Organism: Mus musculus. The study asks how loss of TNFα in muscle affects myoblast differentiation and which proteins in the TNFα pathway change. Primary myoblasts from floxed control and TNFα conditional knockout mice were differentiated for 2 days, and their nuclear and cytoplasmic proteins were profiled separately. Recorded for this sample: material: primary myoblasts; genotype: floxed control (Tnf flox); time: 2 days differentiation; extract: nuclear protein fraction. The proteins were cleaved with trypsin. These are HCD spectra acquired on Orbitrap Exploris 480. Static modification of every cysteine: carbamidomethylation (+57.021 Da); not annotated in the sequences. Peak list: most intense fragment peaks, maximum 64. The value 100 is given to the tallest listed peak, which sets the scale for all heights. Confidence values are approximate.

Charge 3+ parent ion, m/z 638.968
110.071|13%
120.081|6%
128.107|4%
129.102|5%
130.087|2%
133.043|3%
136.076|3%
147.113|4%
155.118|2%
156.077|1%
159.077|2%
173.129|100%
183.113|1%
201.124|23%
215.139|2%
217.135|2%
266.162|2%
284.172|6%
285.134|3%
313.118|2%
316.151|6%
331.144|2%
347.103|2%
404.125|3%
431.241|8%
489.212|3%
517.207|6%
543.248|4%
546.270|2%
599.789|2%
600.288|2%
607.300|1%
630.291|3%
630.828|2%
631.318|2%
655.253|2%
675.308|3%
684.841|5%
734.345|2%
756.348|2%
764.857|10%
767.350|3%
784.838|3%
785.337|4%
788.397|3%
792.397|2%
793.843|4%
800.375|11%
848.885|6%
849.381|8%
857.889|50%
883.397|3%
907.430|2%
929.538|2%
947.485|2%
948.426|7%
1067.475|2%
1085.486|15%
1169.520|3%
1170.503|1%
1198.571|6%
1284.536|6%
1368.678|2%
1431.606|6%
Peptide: TVDACGLIHCIEDFHK - almost certain, 99%
Cleavages seen: 14 of 15; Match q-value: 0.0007; Organism: Mus musculus; Observed mass: 1913.882 Da; Termini: one end was not made by the enzyme; Stretches of unproven order: G6-L7
Ion assignments:
- immonium H, 110.071
- immonium F, 120.081
- y1-H2O, 129.102
- y1-NH3, 130.087
- immonium C(cam), 133.043
- y1, 147.113
- a2, 173.129
- b2-H2O, 183.113
- b2, 201.124
- y2-H2O, 266.162
- y2, 284.172
- FH internal, 285.134
- b3, 316.151
- CGL internal, 331.144
- DAC internal, 347.103
- DACG internal, 404.125
- y3, 431.241
- y8 2+, 543.248
- y4, 546.270
- y9 2+, 599.789
- y9 2+ iso1, 600.288
- y5, 675.308
- y11 2+, 684.841
- y12-NH3 2+, 756.348
- y12 2+, 764.857
- y6, 788.397
- y13 2+, 800.375
- y14-H2O 2+, 848.885
- y14-NH3 2+, 849.381
- y14 2+, 857.889
- y15 2+, 907.430
- y7, 948.426
- y8-H2O, 1067.475
- y8, 1085.486
- y9, 1198.571
- y11, 1368.678